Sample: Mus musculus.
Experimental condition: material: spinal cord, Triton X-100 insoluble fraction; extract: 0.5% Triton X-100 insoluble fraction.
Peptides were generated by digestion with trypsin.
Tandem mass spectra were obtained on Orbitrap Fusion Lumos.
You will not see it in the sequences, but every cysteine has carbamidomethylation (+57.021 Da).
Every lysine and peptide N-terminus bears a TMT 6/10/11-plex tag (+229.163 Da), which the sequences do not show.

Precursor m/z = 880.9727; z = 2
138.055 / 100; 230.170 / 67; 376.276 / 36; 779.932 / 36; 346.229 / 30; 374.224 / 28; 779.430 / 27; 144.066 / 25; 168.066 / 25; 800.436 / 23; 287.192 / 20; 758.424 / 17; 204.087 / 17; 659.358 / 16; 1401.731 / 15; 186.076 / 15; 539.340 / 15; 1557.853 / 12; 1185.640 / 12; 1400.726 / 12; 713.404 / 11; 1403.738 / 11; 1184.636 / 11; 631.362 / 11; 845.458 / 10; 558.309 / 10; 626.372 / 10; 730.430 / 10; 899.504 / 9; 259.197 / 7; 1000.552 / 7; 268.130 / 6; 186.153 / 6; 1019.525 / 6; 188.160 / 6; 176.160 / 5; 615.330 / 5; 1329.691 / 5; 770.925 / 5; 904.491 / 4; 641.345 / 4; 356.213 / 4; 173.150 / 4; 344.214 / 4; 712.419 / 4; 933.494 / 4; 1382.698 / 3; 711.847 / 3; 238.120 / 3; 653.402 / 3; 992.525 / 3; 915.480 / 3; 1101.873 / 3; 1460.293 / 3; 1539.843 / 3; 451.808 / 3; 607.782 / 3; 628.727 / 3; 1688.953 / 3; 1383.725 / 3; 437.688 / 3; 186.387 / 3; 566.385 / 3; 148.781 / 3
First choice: GSPSTVSSSYK plus O-linked sugar of composition HexNAc1 (+203.079 Da), site not determined (prob. 0.90)
Precursor neutral mass: 1759.931 Da
Interpreted peaks: {"138.055": "HexNAc fragment oxonium", "144.066": "HexNAc fragment oxonium", "168.066": "HexNAc-2H2O oxonium", "186.076": "HexNAc-H2O oxonium", "204.087": "HexNAc oxonium", "230.170": "cleaved tag", "259.197": "a1", "287.192": "b1", "346.229": "a2", "356.213": "b2-H2O", "374.224": "b2", "376.276": "y1", "539.340": "y2", "558.309": "b4", "626.372": "y3", "631.362": "a5", "641.345": "b5-H2O", "659.358": "b5", "713.404": "y4", "730.430": "a6", "758.424": "b6", "779.430": "Y0²⁺", "779.932": "Y0²⁺+i", "800.436": "y5", "845.458": "b7", "899.504": "y6", "1000.552": "y7", "1019.525": "b9", "1184.636": "y9", "1185.640": "y9+i", "1557.853": "Y0"}